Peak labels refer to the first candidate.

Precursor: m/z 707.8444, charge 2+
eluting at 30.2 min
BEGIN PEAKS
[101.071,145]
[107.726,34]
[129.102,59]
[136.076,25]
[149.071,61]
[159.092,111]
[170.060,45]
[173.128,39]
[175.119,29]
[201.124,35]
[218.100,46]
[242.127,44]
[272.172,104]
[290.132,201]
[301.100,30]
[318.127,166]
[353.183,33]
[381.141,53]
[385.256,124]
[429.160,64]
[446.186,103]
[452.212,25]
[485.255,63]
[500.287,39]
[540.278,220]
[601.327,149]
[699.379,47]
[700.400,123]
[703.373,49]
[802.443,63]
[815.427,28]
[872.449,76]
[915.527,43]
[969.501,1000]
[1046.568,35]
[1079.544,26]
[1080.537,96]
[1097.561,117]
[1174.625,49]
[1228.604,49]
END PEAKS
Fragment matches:
175.119 y1 +R
272.172 y2 +P
385.256 y3 +I
500.287 y4 +D
601.327 y5 +T
700.400 y6 +V
815.427 y7 +D
872.449 y8 +G
969.501 y9 +P
485.255 y9 2+
1097.561 y10 +Q
1228.604 y11 +M
318.127 b2 +WM
446.186 b3 +Q
1079.544 y10-H2O
1080.537 y10-NH3
540.278 y10-H2O 2+
429.160 b3-NH3
290.132 a2
173.128 VT-CO internal
201.124 VT internal
101.071 immonium Q
159.092 immonium W
Interpretation: WMQPGDVTDIPR (99%)
Formula: C62H95N17O19S
Bonds covered: 11 of 11
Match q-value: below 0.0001
Protein: TonB-dependent receptor plug (Celly_0667, F0RBA0)
Residues: 982-993
Organism: Cellulophaga lytica
Precursor neutral mass: 1413.674 Da
Probable second peptide in the scan: QIQMLVATDVAAR/2 at m/z 708.39, with y7 703.373, y8 802.443, y9 915.527, y10 1046.568, y11 1174.625

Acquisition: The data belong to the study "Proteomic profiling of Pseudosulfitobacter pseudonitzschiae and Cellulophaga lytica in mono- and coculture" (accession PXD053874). Species in the dataset: Cellulophaga lytica and Pseudosulfitobacter pseudonitzschiae. Sample details: material: cells from agar colonies; medium: RMAR agar (1.2% agar). Digested with trypsin. Acquisition: HCD on Orbitrap Exploris 480.